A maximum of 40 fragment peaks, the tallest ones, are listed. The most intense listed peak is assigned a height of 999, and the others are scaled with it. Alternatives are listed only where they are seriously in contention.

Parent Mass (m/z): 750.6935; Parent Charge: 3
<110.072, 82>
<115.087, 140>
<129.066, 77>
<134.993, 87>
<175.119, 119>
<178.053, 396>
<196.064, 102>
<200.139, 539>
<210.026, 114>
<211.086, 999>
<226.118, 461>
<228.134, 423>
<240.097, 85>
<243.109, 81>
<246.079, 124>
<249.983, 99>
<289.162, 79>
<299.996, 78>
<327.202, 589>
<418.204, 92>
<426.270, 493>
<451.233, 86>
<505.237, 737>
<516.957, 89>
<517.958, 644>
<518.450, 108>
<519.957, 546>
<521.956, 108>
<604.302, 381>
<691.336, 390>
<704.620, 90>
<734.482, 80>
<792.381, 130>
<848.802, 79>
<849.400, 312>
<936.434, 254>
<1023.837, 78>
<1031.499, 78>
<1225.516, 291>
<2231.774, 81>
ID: NLVVVNQQESSDSGTSVSENR isolated at M+1 (prob. 0.85)
Modifications: none; Elemental formula: C89H149N29O39; Theoretical neutral mass: 2248.0567 Da; Intensity explained: 50%; Backbone bonds with an ion: 13 of 20; Observed mass: 2249.059 Da (M+1 peak); Residues the ladder does not order: N1-L2, V5-E9, S10-D12
Identified fragments: 175.119 (y1); 200.139 (a2); 228.134 (b2); 243.109 (int NQ); 289.162 (y2); 327.202 (b3); 418.204 (y3); 426.270 (b4); 505.237 (y4); 604.302 (y5); 691.336 (y6); 792.381 (y7); 849.400 (y8); 936.434 (y9); 1225.516 (y12)

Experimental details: The sample analysed here came from Homo sapiens. Experimental condition: strain: U2OS; material: cells; method: Q Exactive HF. Protease used: trypsin. The method of fragmentation was HCD.